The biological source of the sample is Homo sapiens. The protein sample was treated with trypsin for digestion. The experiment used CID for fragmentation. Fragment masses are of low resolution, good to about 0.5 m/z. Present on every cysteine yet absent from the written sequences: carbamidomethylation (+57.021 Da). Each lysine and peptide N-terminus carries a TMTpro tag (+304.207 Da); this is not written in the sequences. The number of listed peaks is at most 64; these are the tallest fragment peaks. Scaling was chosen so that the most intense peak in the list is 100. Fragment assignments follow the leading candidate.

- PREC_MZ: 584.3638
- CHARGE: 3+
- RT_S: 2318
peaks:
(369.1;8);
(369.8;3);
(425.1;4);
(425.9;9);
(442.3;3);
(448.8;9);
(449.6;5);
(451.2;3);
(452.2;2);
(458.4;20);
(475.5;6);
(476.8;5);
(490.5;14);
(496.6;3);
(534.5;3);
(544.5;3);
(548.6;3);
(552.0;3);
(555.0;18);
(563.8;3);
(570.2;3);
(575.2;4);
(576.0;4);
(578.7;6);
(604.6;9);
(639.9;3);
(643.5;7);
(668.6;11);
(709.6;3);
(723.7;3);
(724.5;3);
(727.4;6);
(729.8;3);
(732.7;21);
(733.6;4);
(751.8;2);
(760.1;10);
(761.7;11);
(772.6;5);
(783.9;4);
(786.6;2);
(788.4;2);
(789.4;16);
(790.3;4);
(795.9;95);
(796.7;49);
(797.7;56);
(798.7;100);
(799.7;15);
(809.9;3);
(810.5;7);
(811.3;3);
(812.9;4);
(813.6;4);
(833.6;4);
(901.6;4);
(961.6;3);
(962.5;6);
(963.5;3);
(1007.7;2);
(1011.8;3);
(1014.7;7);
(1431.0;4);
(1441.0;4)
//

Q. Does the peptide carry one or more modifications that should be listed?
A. The answer is no.

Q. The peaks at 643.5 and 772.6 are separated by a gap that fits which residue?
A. Here the gap is 129.1, a match for glutamate (E) with its residue mass of 129.0.

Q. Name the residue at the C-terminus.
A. The residue is arginine (R).

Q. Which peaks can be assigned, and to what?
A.
425.9,b(2) 2+
490.5,b(3) 2+
544.5,y(4)
555.0,b(4) 2+
604.6,b(5) 2+
643.5,y(5)
668.6,b(6) 2+
709.6,a(1)
732.7,b(7) 2+
772.6,y(6)
789.4,b(8) 2+
901.6,y(7)
1014.7,y(8)

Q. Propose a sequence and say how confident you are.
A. KLEEVQQLR
Certainty: high

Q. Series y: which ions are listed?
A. y4, y5, y6, y7 and y8.

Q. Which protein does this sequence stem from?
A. Centrosomal protein of 85 kDa (CEP85, Q6P2H3), residues 729 to 737.

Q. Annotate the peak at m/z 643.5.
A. For m/z 643.5, the assignment is y(5): the last 5 residues (VQQLR), charge 1+.

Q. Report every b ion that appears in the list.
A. b2, b3, b4, b5, b6, b7 and b8.